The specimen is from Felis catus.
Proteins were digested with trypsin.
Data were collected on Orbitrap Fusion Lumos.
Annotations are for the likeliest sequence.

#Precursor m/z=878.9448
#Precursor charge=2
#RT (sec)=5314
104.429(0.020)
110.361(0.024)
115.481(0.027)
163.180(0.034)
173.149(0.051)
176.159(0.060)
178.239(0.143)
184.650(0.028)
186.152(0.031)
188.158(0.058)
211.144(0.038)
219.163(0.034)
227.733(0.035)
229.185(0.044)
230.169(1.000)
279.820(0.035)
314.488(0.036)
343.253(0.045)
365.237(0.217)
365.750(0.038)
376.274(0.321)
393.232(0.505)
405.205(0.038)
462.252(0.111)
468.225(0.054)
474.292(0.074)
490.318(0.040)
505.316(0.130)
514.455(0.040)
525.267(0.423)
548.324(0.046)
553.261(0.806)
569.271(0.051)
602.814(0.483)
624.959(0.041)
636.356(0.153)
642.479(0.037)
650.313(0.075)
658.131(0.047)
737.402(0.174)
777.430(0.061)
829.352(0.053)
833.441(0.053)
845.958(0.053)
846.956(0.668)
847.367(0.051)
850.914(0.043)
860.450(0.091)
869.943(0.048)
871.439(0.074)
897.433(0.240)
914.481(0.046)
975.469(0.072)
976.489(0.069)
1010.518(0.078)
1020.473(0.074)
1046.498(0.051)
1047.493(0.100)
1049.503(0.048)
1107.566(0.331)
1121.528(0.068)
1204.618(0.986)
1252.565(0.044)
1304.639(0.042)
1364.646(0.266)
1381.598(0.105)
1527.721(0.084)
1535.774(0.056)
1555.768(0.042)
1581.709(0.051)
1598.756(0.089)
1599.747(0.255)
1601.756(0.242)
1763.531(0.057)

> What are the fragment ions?
y1 376.274
y2 505.316
y3 636.356
y4 737.402
y5 897.433
y6 1010.518
y7 1107.566
y8 1204.618
y8²⁺ 602.814
y9 1364.646
b1 393.232
b2 553.261
b3 650.313
b5 860.450
b6 1020.473
b7 1121.528
b8 1252.565
b9 1381.598
a1 365.237
a2 525.267
p-H2O²⁺ 869.943
int. PL 211.144
int. C[Carbamidomethyl]PPL 468.225
int. PPLC[Carbamidomethyl]T 569.271
tag ion 230.169

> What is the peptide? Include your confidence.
{"[TMT6plex]-YC[Carbamidomethyl]PPLC[Carbamidomethyl]TMEK[TMT6plex]": "99%"}

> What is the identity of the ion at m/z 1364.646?
Ion y9 is the peak at m/z 1364.646: the last 9 residues (CPPLCTMEK), charge 1+.

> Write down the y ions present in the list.
y1, y2, y3, y4, y5, y6, y7, y8 and y9.

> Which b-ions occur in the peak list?
b1, b2, b3, b5, b6, b7, b8 and b9.